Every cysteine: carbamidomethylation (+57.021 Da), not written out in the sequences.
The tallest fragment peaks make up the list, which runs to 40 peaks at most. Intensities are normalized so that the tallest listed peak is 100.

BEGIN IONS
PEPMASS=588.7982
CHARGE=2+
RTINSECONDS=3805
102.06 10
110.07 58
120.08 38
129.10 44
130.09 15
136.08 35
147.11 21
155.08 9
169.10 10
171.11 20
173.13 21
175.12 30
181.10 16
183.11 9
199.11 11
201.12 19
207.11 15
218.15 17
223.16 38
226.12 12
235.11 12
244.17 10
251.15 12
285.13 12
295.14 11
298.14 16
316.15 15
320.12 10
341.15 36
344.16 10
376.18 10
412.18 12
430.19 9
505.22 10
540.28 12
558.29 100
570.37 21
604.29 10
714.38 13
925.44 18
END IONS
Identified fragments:
- 147.11: y1
- 218.15: y2
- 558.29: y6
- 714.38: y8
- 201.12: b2
- 316.15: b3
- 129.10: y1-H2O
- 130.09: y1-NH3
- 540.28: y6-H2O
- 183.11: b2-H2O
- 298.14: b3-H2O
- 173.13: a2
- 226.12: int(PGA)
- 320.12: int(DFG)
- 341.15: int(PGAD)
- 412.18: int(PGADA)
- 120.08: F immonium
Interpretation: LSDFGVPGADAK, 0.99
Chemical formula: C52H81N13O18; Calculated mass: 1175.5823 Da; Explained intensity: 51%; Residues the ladder does not order: L1-S2, G5-V6, P7-D10

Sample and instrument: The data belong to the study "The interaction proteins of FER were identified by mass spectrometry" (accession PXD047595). Source species: Arabidopsis thaliana. Recorded for this sample: genotype: FER-GFP transgenic; treatment: FER-GFP pull-down. Digestion of the proteins employed trypsin. Data were collected with HCD fragmentation on Q Exactive Plus.